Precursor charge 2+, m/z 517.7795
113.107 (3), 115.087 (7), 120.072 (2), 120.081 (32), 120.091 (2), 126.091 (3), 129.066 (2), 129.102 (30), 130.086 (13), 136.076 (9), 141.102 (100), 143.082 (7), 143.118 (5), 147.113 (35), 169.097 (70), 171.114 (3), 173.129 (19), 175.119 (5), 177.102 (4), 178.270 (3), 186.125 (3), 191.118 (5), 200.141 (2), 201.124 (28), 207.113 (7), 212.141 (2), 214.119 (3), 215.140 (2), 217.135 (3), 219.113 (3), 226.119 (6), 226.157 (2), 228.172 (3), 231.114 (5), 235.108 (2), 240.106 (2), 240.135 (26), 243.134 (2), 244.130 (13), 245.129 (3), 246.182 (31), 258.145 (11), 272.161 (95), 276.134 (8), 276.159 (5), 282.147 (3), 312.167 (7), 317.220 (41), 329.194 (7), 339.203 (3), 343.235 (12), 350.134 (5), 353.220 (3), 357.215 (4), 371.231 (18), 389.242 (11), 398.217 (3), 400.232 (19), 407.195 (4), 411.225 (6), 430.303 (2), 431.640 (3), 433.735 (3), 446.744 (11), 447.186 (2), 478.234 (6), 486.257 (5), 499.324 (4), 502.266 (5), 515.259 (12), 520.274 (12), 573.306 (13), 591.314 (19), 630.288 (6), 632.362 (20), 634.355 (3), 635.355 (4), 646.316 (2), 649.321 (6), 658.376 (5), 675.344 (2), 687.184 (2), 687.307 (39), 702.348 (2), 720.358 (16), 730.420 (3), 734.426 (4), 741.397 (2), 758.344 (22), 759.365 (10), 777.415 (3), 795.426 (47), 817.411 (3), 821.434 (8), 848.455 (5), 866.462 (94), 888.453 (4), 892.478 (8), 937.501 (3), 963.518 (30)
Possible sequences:
* (+26.02)-AAAYDKLEK - 0.80
* another sequence or form - 0.20
Ions assigned: 141.102 (a2+), 866.462 (y7+), 169.097 (b2+), 795.426 (y6+), 147.113 (y1+), 129.102 (y1-H2O+), 240.135 (b3+), 632.362 (y5+), 371.231 (y3-H2O+), 244.130 (DK internal), 130.086 (y1-NH3+), 520.274 (YDKL internal), 389.242 (y3+), 258.145 (y2-H2O+), 136.076 (imm. Y), 207.113 (AY-CO internal), 143.082 (AA internal), 115.087 (AA-CO internal), 478.234 (AYDK internal), 276.159 (y2+), 350.134 (AYD internal), 848.455 (y7-H2O+), 486.257 (DKLE internal), 499.324 (y4-H2O+), 888.453 (b8+), 407.195 (YDK internal), 357.215 (DKL internal), 433.735 (y7++), 777.415 (y6-H2O+), 937.501 (y8+), 398.217 (y6++), 243.134 (LE internal), 235.108 (AY internal), 212.141 (a3+), 646.316 (b6+), 215.140 (LE-CO internal), 741.397 (b7-H2O+)

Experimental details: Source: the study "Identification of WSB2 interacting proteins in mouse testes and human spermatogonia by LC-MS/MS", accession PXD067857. The study covers Homo sapiens and Mus musculus. Sample conditions: material: testis lysate; treatment: control IgG pull-down. Cleaved with trypsin. The data come from Orbitrap Fusion Lumos. Fragment peaks have been charge-reduced to 1+ wherever their charge could be determined.